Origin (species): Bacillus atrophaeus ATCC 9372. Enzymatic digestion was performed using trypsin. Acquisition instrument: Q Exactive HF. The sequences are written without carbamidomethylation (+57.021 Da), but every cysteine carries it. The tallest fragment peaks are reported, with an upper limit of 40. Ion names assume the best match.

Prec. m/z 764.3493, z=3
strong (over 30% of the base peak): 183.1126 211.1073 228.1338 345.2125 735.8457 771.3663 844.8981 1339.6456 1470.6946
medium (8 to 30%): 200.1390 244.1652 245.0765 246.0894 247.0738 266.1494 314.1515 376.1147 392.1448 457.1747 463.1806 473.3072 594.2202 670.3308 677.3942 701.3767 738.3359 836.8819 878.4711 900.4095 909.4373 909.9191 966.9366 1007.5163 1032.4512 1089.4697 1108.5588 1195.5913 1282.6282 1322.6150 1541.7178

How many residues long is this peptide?
21 residues.

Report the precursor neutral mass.
It is 2290.026 Da, since (m/z − 1.00728) × 3 gives that value.

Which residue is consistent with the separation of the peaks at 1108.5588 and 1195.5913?
The separation is 87.0325, consistent with serine (S) at residue mass 87.0320.

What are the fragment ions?
200.1390 a2
211.1073 b2-NH3
228.1338 b2
245.0765 int. DE
246.0894 int. NM
247.0738 int. MD
345.2125 y3
376.1147 int. MDE
392.1448 int. DEF
457.1747 b4-NH3
463.1806 int. DEFA
473.3072 y4
670.3308 y13(2+)
677.3942 y6
735.8457 y14(2+)
771.3663 y15(2+)
844.8981 y16(2+)
878.4711 y8
900.4095 y17-H2O(2+)
966.9366 y18(2+)
1007.5163 y9
1032.4512 y19(2+)
1089.4697 y20(2+)
1108.5588 y10
1195.5913 y11
1282.6282 y12
1322.6150 y13-NH3
1339.6456 y13
1470.6946 y14
1541.7178 y15

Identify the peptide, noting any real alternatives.
LNMDEFAMGSSTENSGFKPTK
Confidence in the match: 0.99

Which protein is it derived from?
Glutamyl-tRNA(Gln) amidotransferase subunit A (gatA, A0ABM5LTF3), residues 122 to 142.